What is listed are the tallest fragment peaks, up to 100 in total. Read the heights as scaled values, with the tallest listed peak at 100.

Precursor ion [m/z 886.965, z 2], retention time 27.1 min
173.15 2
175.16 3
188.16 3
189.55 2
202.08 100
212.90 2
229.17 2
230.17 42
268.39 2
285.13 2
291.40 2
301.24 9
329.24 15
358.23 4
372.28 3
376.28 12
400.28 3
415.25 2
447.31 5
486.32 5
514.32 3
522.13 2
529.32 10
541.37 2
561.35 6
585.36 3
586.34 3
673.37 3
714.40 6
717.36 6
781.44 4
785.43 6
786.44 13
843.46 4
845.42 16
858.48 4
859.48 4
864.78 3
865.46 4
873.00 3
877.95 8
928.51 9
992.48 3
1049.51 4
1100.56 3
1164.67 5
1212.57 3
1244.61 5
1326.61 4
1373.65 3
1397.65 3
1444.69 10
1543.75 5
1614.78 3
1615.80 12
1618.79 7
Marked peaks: {"y1 +K(tmt)": 376.28, "y2 +A": 447.31, "y3 +N": 561.35, "y5 +GY": 781.44, "y6 +F": 928.51, "y8 +GD": 1100.56, "y10 +GS": 1244.61, "y11 +E": 1373.65, "y12 +A": 1444.69, "b1 +(tmt)-V": 329.24, "b2 +A": 400.28, "b3 +E": 529.32, "b4 +G": 586.34, "b5 +S": 673.37, "b7 +GD": 845.42, "b8 +F": 992.48, "b9 +G": 1049.51, "b10 +Y": 1212.57, "b11 +N": 1326.61, "b12 +A": 1397.65, "a1": 301.24, "a2": 372.28, "p-18(2+)": 877.95, "whole tag": 230.17}
Assignment: (tmt)-VAEGSGDFGYNAK(tmt) (prob. 99%)
Formula: C73[13C]8H123N17[15N]2O25
Calculated monoisotopic mass: 1771.9147 Da
Matched intensity: 45%
Cleavages seen: 11 of 12
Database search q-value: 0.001
Measured neutral mass: 1771.915 Da
Order taken from the database: G6-D7

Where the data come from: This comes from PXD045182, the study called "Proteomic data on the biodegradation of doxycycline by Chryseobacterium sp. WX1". The material is from Chryseobacterium sp. P567. Sample conditions: strain: WX1; material: cells; time: 24 h; medium: doxycycline degradation medium. Digested with trypsin. Run on Orbitrap Exploris 480, fragmented with HCD.